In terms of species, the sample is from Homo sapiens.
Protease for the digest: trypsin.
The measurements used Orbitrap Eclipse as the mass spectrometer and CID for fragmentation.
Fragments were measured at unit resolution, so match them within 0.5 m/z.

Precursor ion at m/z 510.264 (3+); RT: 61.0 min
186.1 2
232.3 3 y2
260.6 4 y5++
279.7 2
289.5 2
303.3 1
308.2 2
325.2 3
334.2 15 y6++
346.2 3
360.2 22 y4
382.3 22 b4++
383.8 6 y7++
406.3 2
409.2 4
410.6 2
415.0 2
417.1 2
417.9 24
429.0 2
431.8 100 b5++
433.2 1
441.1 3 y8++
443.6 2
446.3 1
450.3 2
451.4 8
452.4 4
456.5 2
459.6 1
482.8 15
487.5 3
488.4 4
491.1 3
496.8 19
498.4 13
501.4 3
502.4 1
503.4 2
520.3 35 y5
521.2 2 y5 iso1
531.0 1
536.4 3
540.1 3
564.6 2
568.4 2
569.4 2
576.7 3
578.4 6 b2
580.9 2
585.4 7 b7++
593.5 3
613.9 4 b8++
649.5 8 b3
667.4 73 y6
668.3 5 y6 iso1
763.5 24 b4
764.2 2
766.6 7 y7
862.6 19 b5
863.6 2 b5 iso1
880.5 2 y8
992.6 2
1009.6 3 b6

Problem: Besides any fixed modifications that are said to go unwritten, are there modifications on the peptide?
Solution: Yes. Modification entry: a TMTpro tag on the N-terminus, carbamidomethylation on C2 and carbamidomethylation on C7.

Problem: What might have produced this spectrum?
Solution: (tmtpro)-IC(cam)ANVFC(cam)GAGR (90%)

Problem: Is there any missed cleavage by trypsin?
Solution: None present.

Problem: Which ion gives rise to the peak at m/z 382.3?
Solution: Assignment for m/z 382.3: b4++, i.e. the first 4 residues (ICAN), charge 2+.